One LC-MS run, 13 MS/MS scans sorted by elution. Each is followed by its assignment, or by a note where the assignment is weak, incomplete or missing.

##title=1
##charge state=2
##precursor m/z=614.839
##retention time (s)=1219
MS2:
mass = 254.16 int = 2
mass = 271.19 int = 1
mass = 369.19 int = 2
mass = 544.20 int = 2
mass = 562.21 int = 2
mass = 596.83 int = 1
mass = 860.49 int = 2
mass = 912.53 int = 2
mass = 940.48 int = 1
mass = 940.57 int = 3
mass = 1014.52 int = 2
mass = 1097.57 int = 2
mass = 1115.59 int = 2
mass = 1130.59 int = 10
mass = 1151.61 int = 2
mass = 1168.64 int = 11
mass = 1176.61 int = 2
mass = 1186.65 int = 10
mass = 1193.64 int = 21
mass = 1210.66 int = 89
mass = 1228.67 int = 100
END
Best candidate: RPDRRERML (0.90)
Theoretical neutral mass: 1227.6619 Da
Share of listed intensity explained: 40%
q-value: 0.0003
Precursor neutral mass: 1227.663 Da
Peaks accounted for:
b2: 254.16
b3: 369.19
y6: 860.49
b8: 1097.57
parent: 1228.67

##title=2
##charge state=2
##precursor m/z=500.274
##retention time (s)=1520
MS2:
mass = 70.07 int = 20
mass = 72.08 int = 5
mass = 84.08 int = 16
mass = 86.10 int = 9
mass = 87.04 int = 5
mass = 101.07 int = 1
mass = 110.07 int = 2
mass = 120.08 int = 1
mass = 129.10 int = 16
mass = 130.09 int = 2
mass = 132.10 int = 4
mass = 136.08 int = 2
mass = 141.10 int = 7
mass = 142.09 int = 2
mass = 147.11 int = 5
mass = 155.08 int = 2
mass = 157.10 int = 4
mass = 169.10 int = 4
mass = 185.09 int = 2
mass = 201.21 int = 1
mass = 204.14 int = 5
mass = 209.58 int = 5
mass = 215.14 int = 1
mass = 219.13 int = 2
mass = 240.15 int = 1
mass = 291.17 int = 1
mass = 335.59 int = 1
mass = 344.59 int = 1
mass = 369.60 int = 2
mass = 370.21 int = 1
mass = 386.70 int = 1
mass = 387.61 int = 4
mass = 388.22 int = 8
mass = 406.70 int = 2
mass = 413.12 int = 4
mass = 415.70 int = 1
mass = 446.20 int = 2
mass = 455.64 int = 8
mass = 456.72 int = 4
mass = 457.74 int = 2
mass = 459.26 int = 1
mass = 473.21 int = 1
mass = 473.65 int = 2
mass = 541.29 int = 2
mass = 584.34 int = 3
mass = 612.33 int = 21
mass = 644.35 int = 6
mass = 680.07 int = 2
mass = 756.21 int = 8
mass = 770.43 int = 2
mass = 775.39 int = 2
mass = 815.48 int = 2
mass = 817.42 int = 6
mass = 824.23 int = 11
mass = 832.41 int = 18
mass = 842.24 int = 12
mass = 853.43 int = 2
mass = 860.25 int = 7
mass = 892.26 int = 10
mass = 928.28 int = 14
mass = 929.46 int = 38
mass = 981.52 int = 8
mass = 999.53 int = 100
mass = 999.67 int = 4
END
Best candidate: RLACPAPSGK (0.95)
Theoretical neutral mass: 998.5331 Da
Share of listed intensity explained: 25%
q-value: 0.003
Precursor neutral mass: 998.533 Da
Peaks accounted for:
immonium P: 70.07
immonium K-17: 84.08
immonium L/I: 86.10
y1-18: 129.10
y1-17: 130.09
y1: 147.11
y2: 204.14
y3: 291.17
y4-18: 370.21
y4: 388.22
y5: 459.26
b5: 541.29
a6: 584.34
b6: 612.33
b9: 853.43

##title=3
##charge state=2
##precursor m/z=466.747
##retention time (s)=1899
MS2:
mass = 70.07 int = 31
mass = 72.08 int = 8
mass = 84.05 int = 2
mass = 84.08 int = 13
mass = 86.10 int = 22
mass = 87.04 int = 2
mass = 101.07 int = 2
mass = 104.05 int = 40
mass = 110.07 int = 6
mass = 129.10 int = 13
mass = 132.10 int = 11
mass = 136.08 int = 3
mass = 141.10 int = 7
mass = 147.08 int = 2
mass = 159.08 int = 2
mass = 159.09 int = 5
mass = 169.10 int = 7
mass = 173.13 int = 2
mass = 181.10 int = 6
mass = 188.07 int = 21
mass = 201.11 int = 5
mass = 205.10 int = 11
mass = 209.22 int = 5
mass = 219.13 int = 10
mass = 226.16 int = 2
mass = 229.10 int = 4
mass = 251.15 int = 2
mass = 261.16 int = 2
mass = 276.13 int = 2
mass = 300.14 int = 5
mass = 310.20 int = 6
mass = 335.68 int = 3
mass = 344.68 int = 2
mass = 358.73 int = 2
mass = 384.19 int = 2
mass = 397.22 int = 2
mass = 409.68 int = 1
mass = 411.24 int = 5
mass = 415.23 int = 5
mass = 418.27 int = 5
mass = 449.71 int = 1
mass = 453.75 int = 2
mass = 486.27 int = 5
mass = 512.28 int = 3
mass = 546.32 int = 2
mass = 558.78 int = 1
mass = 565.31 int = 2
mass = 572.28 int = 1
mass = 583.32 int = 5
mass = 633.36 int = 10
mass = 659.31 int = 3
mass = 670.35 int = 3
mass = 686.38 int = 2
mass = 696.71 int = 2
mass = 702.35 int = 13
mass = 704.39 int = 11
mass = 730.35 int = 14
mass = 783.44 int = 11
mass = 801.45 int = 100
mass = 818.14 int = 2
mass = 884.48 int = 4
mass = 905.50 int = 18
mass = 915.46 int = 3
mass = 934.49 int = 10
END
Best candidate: MPASKQAVT (0.85)
Theoretical neutral mass: 931.4797 Da
Share of listed intensity explained: 56%
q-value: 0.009
Precursor neutral mass: 931.479 Da
Peaks accounted for:
immonium P: 70.07
immonium V: 72.08
immonium Q-17: 84.05
immonium K-17: 84.08
immonium Q: 101.07
immonium M: 104.05
internal PA-28: 141.10
internal AS: 159.08
internal PA: 169.10
a2: 201.11
y2: 219.13
b2: 229.10
b3: 300.14
internal ASKQ: 415.23
internal PASKQ: 512.28
y5: 546.32
internal PASKQA: 583.32
y6: 633.36
y7-18: 686.38
y7: 704.39
y8-18: 783.44
y8: 801.45

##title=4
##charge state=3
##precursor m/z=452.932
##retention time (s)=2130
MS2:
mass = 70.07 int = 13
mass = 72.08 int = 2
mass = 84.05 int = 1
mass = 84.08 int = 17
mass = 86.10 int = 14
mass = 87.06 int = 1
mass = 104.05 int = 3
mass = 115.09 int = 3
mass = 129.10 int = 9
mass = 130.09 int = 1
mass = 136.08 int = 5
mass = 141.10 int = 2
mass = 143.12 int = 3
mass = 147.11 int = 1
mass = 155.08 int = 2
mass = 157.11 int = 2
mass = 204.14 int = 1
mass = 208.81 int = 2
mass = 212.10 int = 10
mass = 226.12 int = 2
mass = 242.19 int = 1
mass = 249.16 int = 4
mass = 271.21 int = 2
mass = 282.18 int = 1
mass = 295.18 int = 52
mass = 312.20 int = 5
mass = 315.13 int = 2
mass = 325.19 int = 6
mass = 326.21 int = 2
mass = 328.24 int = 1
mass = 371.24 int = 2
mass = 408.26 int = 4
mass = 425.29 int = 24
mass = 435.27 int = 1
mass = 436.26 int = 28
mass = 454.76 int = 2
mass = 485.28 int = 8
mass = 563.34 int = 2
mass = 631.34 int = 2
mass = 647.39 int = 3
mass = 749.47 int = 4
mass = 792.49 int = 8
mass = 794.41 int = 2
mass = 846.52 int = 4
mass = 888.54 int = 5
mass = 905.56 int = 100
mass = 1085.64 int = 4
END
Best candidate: RTLNPQMLQKK (0.80)
Precursor neutral mass: 1355.774 Da
Peaks accounted for:
immonium P: 70.07
immonium Q-17: 84.05
immonium K-17: 84.08
immonium L/I: 86.10
immonium N: 87.06
immonium M: 104.05
y1-18: 129.10
y1-17: 130.09
y1: 147.11
b3: 371.24
b4: 485.28
y5: 647.39

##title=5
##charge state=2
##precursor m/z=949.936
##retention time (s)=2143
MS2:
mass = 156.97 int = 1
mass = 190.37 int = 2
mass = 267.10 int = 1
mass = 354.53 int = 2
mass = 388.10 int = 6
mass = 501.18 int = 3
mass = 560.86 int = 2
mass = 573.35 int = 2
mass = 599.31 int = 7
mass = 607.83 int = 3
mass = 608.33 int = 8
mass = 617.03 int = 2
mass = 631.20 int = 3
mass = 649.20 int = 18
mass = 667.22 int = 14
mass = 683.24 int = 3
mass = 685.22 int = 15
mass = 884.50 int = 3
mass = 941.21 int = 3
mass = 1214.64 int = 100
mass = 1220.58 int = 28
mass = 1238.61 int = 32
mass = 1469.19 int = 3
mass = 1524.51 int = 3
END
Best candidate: unknown
Precursor neutral mass: 1897.857 Da

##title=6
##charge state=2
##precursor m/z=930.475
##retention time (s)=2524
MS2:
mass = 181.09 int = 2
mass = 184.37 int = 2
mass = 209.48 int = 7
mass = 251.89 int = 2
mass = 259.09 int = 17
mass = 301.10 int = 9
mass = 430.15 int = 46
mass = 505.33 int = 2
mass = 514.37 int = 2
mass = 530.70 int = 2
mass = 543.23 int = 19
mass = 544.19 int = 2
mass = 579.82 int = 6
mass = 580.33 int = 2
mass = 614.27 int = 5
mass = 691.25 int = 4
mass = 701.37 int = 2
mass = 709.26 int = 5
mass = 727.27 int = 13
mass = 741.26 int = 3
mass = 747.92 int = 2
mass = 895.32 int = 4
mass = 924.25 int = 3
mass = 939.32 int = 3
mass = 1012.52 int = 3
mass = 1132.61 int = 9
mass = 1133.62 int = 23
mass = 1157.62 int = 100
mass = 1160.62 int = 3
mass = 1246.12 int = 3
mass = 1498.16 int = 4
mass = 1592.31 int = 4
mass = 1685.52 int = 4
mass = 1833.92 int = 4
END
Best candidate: no reliable match
Precursor neutral mass: 1858.935 Da

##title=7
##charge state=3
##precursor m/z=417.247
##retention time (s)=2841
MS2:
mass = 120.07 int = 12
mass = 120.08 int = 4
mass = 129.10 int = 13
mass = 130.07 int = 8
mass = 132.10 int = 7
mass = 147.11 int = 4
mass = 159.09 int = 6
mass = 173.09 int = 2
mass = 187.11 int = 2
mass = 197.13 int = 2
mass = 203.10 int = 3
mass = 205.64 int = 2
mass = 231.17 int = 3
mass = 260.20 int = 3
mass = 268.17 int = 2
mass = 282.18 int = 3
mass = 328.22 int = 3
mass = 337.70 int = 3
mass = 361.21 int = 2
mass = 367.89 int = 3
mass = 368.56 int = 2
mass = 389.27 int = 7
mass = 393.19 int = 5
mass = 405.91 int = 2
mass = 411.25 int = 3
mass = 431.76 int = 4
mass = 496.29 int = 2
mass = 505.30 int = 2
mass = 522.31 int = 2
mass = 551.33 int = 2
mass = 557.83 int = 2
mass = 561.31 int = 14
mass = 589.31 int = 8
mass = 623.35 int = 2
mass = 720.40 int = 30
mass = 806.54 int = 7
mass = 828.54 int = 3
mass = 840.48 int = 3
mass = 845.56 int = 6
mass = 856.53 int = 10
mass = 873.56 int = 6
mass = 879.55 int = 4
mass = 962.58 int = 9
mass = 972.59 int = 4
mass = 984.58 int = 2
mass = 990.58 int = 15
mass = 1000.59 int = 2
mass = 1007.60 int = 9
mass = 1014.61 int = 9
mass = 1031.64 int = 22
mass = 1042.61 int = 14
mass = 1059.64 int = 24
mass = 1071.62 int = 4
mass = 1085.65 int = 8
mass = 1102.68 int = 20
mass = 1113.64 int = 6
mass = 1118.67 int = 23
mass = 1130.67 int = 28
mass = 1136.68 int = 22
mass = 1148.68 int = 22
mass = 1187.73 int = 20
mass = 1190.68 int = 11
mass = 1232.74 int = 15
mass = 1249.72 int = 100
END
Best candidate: RPRPRPLWAT (0.75)
Precursor neutral mass: 1248.719 Da
Peaks accounted for:
y1: 120.07
immonium W: 159.09
y2-18: 173.09
b3(2+): 205.64
parent-18(3+): 411.25
y7: 840.48
a7: 845.56
b7-17: 856.53
b7: 873.56
a8: 1031.64
b8-17: 1042.61
b8: 1059.64
a9: 1102.68
b9-17: 1113.64
b9: 1130.67

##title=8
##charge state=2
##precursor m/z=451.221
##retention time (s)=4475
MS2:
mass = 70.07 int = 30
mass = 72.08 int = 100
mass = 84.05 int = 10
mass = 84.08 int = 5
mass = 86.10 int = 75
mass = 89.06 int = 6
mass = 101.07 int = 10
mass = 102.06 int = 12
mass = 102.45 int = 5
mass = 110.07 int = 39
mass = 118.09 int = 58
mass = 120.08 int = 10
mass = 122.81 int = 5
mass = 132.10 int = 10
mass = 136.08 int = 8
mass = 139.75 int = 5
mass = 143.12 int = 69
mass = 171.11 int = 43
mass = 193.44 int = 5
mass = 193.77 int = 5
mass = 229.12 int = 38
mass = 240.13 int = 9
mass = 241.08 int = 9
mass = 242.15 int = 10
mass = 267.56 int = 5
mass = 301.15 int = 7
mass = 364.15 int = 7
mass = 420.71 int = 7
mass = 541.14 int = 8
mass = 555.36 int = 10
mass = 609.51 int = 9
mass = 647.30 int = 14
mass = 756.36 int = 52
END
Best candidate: no peptide assigned
Precursor neutral mass: 900.427 Da

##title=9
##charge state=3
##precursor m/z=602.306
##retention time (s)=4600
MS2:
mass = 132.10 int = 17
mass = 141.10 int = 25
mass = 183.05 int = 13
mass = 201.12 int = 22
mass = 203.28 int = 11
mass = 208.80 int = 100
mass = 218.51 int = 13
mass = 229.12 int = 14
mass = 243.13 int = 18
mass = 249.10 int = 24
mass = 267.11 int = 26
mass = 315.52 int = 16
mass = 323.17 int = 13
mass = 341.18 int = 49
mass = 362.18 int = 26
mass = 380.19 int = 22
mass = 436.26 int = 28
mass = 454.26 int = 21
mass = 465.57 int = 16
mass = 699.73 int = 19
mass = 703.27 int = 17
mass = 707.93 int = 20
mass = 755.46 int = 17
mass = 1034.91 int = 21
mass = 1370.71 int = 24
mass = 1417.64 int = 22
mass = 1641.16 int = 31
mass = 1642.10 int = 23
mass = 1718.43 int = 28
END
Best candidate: unidentified
Precursor neutral mass: 1803.896 Da

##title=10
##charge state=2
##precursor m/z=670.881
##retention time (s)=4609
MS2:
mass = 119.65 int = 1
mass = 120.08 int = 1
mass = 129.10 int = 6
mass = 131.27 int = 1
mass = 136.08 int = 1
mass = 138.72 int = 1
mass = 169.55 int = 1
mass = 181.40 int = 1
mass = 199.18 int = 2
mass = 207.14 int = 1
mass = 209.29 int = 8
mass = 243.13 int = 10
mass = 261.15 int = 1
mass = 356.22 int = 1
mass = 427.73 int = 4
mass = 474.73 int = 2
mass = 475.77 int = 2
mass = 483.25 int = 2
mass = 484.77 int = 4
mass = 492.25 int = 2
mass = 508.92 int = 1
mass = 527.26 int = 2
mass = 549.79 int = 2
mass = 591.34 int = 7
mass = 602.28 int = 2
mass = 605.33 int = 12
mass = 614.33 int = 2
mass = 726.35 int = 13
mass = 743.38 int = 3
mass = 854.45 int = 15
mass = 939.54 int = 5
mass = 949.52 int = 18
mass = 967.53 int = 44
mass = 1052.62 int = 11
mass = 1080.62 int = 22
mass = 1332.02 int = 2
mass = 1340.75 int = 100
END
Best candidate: SPRGEAQKLLEL (0.98)
Theoretical neutral mass: 1339.7460 Da
Share of listed intensity explained: 82%
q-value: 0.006
Precursor neutral mass: 1339.747 Da
Peaks accounted for:
y2-18: 243.13
y2: 261.15
y3-18: 356.22
b8(2+): 427.73
b5: 527.26
b11(2+): 605.33
b7: 726.35
b8: 854.45
a9: 939.54
b9-18: 949.52
b9: 967.53
a10: 1052.62
b10: 1080.62
parent: 1340.75

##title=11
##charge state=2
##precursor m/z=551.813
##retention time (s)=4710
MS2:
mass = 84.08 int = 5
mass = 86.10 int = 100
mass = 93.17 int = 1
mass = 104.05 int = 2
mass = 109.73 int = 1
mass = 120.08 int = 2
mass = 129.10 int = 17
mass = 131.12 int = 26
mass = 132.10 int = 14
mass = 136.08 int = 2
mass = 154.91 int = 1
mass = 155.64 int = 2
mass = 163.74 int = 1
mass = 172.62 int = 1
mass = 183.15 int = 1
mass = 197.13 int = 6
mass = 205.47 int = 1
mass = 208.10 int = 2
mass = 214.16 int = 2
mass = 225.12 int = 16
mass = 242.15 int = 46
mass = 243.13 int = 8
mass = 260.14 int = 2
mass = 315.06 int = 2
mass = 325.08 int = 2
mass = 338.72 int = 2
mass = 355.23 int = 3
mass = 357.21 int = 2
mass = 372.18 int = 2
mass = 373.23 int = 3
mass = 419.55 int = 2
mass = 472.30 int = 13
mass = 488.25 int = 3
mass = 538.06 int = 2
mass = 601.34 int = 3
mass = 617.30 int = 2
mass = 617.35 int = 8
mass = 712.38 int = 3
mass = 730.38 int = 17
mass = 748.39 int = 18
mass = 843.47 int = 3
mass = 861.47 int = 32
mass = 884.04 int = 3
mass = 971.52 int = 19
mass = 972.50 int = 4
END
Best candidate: KMILDELQI (0.90)
Theoretical neutral mass: 1101.6104 Da
Share of listed intensity explained: 56%
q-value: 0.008
Precursor neutral mass: 1101.611 Da
Peaks accounted for:
immonium K-17: 84.08
immonium L/I: 86.10
immonium M: 104.05
y1: 132.10
y2-18: 242.15
y2-17: 243.13
b2: 260.14
y3-18: 355.23
b3: 373.23
b5: 601.34
b6-18: 712.38
b6: 730.38
b7: 843.47
b8: 971.52

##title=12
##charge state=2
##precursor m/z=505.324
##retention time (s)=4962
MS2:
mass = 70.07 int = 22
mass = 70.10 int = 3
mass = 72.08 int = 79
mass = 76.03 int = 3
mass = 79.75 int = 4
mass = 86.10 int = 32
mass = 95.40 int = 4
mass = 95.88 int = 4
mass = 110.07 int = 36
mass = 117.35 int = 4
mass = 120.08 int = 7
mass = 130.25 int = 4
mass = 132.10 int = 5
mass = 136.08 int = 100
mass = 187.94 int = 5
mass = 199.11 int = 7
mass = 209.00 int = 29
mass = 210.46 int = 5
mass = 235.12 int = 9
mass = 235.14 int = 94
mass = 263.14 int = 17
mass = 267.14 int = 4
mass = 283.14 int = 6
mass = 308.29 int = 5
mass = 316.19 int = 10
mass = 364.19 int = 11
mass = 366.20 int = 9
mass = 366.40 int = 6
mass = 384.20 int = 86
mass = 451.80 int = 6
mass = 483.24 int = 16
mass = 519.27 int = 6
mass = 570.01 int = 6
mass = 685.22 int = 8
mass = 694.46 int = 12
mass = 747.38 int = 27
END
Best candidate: none found
Precursor neutral mass: 1008.633 Da

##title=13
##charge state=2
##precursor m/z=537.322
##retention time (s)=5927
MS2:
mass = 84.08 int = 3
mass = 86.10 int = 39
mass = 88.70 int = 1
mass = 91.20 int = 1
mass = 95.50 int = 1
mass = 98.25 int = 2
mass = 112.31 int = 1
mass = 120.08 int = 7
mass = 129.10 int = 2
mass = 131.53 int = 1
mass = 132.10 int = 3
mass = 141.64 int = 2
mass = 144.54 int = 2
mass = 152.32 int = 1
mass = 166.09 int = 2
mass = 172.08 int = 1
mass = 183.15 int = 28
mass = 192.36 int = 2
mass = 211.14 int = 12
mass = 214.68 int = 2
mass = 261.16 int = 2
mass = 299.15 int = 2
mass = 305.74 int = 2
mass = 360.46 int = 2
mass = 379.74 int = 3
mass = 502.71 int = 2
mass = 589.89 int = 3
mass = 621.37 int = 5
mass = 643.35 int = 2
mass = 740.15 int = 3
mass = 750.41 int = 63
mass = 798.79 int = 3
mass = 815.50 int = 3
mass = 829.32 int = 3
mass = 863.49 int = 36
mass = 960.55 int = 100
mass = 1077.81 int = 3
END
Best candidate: IPIEFRVSL (0.95)
Theoretical neutral mass: 1072.6281 Da
Share of listed intensity explained: 84%
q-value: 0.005
Precursor neutral mass: 1072.629 Da
Peaks accounted for:
immonium L/I: 86.10
immonium F: 120.08
y1: 132.10
a2: 183.15
b2: 211.14
y5: 621.37
internal PIEFR: 643.35
y6: 750.41
y7: 863.49
y8: 960.55

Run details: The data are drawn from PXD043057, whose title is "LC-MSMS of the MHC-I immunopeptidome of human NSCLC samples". organism=Homo sapiens. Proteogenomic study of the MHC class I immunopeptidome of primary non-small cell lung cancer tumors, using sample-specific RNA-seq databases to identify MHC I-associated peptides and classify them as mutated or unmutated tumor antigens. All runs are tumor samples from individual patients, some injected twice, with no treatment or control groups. The sample: material: lung tumor tissue; clinical group: non-small cell lung carcinoma; extract: MHC class I immunoprecipitation (W6/32), eluted peptides. A protease was not used on the sample before the peptides were measured. The mass spectrometer used for acquisition was orbitrap.